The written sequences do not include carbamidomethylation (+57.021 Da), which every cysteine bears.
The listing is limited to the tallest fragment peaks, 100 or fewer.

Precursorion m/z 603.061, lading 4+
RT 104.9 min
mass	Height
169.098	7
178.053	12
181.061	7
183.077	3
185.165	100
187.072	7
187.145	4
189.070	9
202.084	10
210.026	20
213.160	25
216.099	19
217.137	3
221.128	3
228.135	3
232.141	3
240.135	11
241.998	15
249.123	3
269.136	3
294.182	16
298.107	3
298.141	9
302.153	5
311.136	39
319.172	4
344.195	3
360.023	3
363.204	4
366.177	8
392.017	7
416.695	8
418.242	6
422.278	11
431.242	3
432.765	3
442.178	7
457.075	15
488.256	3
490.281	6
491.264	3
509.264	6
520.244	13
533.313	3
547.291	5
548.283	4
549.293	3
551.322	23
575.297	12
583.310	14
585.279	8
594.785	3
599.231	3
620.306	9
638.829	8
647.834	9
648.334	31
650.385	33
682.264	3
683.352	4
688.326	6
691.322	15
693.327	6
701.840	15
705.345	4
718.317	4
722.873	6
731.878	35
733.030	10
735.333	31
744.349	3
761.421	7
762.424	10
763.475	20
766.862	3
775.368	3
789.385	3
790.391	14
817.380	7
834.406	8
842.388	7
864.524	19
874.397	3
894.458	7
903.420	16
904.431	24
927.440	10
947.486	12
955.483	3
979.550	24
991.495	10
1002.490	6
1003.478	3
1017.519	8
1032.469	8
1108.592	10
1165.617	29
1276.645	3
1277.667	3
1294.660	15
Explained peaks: 294.18 -> y_2 +FK, 422.28 -> y_3 +K, 551.32 -> y_4 +E, 650.39 -> y_5 +V, 763.48 -> y_6 +L, 864.52 -> y_7 +T, 432.77 -> y_7++, 979.55 -> y_8 +D, 490.28 -> y_8++, 1108.59 -> y_9 +E, 1165.62 -> y_10 +G, 583.31 -> y_10++, 1294.66 -> y_11 +E, 647.83 -> y_11++, 683.35 -> y_12++ +A, 731.88 -> y_13++ +P, 488.26 -> y_13+++, 789.39 -> y_14++ +D, 927.44 -> y_16++ +FE, 991.50 -> y_17++ +K, 733.03 -> y_19+++ +SQ, 213.16 -> b_2 +LV, 947.49 -> b_8, 533.31 -> y_4-H2O, 1276.65 -> y_11-H2O, 638.83 -> y_11-H2O++, 722.87 -> y_13-H2O++, 549.29 -> b_10-H2O++, 185.17 -> a_2, 169.10 -> int. PA, 187.07 -> int. EG, 216.10 -> int. SQ, 298.14 -> int. PAE, 344.20 -> int. SQK, 491.26 -> int. SQKF, 520.24 -> int. KFED, 599.23 -> int. PAEGED
Best hit: LVSQKFEDPAEGEDTLVEKFK - confident, 99%
Mods: none; Formula: C108H169N25O37; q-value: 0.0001; Order taken from the database: L1-V2, S3-Q4, F6-E7, F20-K21

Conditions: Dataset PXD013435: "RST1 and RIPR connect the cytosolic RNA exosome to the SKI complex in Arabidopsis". The sample material stems from Arabidopsis thaliana. Sample details: strain: Col-0; material: flower buds. Enzyme used for proteolysis: trypsin. For these measurements the instrument was Q Exactive.